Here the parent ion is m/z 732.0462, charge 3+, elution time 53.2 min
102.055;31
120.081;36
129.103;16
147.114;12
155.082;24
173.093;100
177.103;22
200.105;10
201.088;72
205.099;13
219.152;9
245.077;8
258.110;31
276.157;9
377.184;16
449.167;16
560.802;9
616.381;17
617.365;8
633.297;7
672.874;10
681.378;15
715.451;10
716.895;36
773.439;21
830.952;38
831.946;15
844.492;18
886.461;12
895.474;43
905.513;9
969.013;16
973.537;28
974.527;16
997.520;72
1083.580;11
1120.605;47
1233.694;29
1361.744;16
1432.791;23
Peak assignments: [(147.11, "y(1)"), (276.16, "y(2)"), (616.38, "y(5)"), (715.45, "y(6)"), (844.49, "y(7)"), (973.54, "y(8)"), (1120.61, "y(9)"), (560.80, "y(9)^2+"), (1233.69, "y(10)"), (1361.74, "y(11)"), (681.38, "y(11)^2+"), (1432.79, "y(12)"), (716.90, "y(12)^2+"), (773.44, "y(13)^2+"), (830.95, "y(14)^2+"), (895.47, "y(15)^2+"), (969.01, "y(16)^2+"), (997.52, "y(17)^2+"), (201.09, "b(2)"), (258.11, "b(3)"), (129.10, "y(1)-H2O"), (886.46, "y(15)-H2O^2+"), (173.09, "a(2)"), (177.10, "internal-GF-CO"), (200.11, "internal-AQ"), (205.10, "internal-GF"), (245.08, "internal-ED"), (449.17, "internal-GFED"), (102.06, "Imm-E"), (120.08, "Imm-F")]
Rank 1: AEGFEDIAQLFEEVARIEK, probability 99%
Calculated monoisotopic mass: 2193.0954 Da
Error: +9.7 ppm
Bonds covered: 15 of 18
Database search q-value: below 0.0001
Source protein: Ferritin- like diiron domain protein (DEACI_0923, A0A8S0WWG6)
Location: 97-115
Taxon: Acididesulfobacillus acetoxydans
Stretches of unproven order: A1-E2, A15-I17

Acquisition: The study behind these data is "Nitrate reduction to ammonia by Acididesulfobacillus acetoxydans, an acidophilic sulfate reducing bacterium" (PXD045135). The sample is from Acididesulfobacillus acetoxydans. Conditions of this sample: strain: DSM 29876; material: cells; medium: anoxic basal medium with glycerol and yeast extract; time: mid-exponential phase; treatment: nitrate as electron acceptor (20 mM nitrate). Proteins were subjected to digestion with trypsin. Run on Orbitrap Exploris 480, fragmented with HCD.